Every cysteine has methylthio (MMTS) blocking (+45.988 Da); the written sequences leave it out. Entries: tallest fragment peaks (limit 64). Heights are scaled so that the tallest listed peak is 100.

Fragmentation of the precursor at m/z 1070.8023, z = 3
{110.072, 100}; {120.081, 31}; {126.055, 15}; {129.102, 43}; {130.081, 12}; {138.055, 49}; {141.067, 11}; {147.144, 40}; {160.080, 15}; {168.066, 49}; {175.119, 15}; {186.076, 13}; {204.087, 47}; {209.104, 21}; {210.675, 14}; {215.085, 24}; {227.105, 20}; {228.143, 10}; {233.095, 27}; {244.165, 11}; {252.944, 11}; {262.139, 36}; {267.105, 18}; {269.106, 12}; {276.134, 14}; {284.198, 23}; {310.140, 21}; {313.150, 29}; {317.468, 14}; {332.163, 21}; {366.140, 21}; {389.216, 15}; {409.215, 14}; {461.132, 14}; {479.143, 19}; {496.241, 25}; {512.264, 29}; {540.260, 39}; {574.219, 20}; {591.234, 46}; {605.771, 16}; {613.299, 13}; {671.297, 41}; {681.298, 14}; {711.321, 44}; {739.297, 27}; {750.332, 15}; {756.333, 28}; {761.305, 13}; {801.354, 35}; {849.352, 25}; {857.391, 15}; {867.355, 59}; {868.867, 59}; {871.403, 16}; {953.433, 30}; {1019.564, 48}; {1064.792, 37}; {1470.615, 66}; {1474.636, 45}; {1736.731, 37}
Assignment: MTVAHMWFDNQIHEADTTENQSGASFDK - very likely, 90%
Modified residues: none
Theoretical neutral mass: 3209.3819 Da
Precursor error: +1.0 ppm
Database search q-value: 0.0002
Source protein: Sodium/potassium-transporting ATPase subunit alpha-1 (ATP1A1, P09572)
Location: 384-411
Peaks accounted for:
{110.072, 100} [imm(H)]; {120.081, 31} [imm(F)]; {126.055, 15} [n/a]; {129.102, 43} [y1-H2O]; {130.081, 12} [n/a]; {138.055, 49} [n/a]; {141.067, 11} [n/a]; {147.144, 40} [n/a]; {160.080, 15} [n/a]; {168.066, 49} [n/a]; {175.119, 15} [n/a]; {186.076, 13} [n/a]; {204.087, 47} [n/a]; {209.104, 21} [int. AH]; {210.675, 14} [n/a]; {215.085, 24} [b2-H2O]; {227.105, 20} [n/a]; {228.143, 10} [n/a]; {233.095, 27} [b2]; {244.165, 11} [n/a]; {252.944, 11} [n/a]; {262.139, 36} [y2]; {267.105, 18} [n/a]; {269.106, 12} [int. HM]; {276.134, 14} [n/a]; {284.198, 23} [n/a]; {310.140, 21} [n/a]; {313.150, 29} [n/a]; {317.468, 14} [n/a]; {332.163, 21} [b3]; {366.140, 21} [n/a]; {389.216, 15} [n/a]; {409.215, 14} [y3]; {461.132, 14} [n/a]; {479.143, 19} [n/a]; {496.241, 25} [y4]; {512.264, 29} [a5]; {540.260, 39} [b5]; {574.219, 20} [n/a]; {591.234, 46} [n/a]; {605.771, 16} [n/a]; {613.299, 13} [n/a]; {671.297, 41} [b6]; {681.298, 14} [b11++]; {711.321, 44} [y7]; {739.297, 27} [n/a]; {750.332, 15} [n/a]; {756.333, 28} [n/a]; {761.305, 13} [n/a]; {801.354, 35} [n/a]; {849.352, 25} [n/a]; {857.391, 15} [b7]; {867.355, 59} [n/a]; {868.867, 59} [y16++]; {871.403, 16} [n/a]; {953.433, 30} [y9]; {1019.564, 48} [n/a]; {1064.792, 37} [prec-H2O+++]; {1470.615, 66} [y14]; {1474.636, 45} [b12]; {1736.731, 37} [y16]

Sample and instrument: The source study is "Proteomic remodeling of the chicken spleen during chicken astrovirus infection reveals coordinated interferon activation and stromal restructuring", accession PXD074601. The sample comes from Gallus gallus. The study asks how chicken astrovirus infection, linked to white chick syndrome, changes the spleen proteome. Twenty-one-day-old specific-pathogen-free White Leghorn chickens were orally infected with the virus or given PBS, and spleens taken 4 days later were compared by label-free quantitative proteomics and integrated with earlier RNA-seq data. Recorded for this sample: strain: specific-pathogen-free White Leghorn; material: spleen; time: 4 days post-infection. Digestion: trypsin. The measurements were made on Q Exactive.